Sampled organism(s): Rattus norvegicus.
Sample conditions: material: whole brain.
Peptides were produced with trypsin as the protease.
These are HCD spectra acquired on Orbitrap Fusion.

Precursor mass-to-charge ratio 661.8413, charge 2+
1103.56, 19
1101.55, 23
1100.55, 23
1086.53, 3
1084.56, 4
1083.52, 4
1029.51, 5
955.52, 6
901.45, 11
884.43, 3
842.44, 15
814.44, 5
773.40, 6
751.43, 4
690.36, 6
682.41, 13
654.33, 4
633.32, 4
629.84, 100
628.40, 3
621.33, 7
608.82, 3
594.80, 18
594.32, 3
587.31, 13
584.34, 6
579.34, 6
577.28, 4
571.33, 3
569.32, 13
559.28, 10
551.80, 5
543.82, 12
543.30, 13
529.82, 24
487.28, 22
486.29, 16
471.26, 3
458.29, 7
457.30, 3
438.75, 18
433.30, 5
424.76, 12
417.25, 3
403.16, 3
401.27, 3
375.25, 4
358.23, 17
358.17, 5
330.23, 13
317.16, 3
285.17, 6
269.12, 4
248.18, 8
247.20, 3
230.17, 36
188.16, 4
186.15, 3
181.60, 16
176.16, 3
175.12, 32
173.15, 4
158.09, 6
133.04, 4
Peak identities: y1 +R = 175.12, y3 +LE = 417.25, y4 +C(cam) = 577.28, y5 +L = 690.36, b1 +(tmt)-Q = 358.23, b2 +Q = 486.29, b3 +M(ox) = 633.32, y1-NH3 = 158.09, y6-CH4SO = 773.40, y7-CH4SO = 901.45, b3-CH4SO = 569.32, b4-CH4SO = 682.41, b5-CH4SO = 842.44, b6-CH4SO = 955.52, b7-CH4SO = 1084.56, a1 = 330.23, a2 = 458.29, prec-CH4SO²⁺ = 629.84, imm(C(cam)) = 133.04, intact tag = 230.17
Top hit: (tmt)-QQM(ox)LC(cam)LER, high
PTMs: a TMT 6/10/11-plex tag on the N-terminus, oxidation on M3 and carbamidomethylation on C5
Monoisotopic mass: 1321.6685 Da
Bonds covered: 6 of 7
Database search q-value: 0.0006
Protein match: Neural proliferation differentiation and control protein 1 (Npdc1, F7EWX9)
Organism: Rattus norvegicus
Measured neutral mass: 1321.668 Da
Order taken from the database: L6-E7